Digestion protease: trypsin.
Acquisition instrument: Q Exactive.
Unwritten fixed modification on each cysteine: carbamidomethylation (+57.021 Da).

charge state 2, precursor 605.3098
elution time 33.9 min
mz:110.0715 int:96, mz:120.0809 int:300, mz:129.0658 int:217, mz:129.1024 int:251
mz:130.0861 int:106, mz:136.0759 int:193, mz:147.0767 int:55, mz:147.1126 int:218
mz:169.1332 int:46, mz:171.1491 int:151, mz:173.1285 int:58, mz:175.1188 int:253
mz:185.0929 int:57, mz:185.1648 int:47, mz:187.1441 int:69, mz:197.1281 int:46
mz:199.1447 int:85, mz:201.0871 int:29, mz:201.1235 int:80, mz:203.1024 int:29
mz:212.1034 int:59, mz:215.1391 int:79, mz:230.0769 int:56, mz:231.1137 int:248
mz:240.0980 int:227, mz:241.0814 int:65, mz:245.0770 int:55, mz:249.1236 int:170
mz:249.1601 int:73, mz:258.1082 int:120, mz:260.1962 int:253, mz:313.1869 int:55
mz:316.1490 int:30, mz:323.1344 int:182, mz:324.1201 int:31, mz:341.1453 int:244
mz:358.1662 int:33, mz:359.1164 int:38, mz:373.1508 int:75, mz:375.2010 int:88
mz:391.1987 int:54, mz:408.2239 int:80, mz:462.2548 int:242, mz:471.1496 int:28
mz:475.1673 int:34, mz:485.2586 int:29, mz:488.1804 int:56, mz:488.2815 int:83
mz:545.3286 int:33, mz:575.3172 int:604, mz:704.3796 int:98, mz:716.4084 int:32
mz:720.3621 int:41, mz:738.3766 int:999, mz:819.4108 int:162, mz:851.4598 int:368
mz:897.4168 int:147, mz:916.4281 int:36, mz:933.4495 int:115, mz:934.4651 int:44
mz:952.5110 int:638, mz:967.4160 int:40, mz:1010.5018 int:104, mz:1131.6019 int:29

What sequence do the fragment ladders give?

Precursor m/z 605.3098, charge 2+, neutral mass 1208.605 Da.

We read the y series from the C-terminus, starting from water plus a proton (19.018):
y1 175.1188: +156.1010 = R
y3 375.2010: +200.0822 = possibly A + E (order not shown)
y4 488.2815: +113.0805 = L/I
y5 575.3172: +87.0357 = S
y6 738.3766: +163.0594 = Y
y7 851.4598: +113.0832 = L/I
y8 952.5110: +101.0512 = T
Taking the last y ion from MH+ leaves 257.10 = possibly A + W, or C(+57.02) + P, or E + Q (order not shown)

Sequence with mass gaps: <257.10>TLYSL<200.0822>R. Read L as L or I.

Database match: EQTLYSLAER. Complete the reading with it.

Gap 257.10 -> EQ (257.101)
Gap 200.0822 -> AE (200.080)
Calculated mass 1208.604 Da; observed 1208.605 Da.

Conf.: 99%
Ion assignments: 136.08 = Imm-Y; 173.13 = internal SL-CO; 175.12 = y1; 187.14 = internal TL-CO; 197.13 = internal TL-H2O; 201.09 = internal AE; 201.12 = internal SL; 215.14 = internal TL; 240.10 = b2-H2O; 241.08 = b2-NH3; 258.11 = b2; 341.15 = b3-H2O; 375.20 = y3; 488.28 = y4; 575.32 = y5; 720.36 = y6-H2O; 738.38 = y6; 851.46 = y7; 952.51 = y8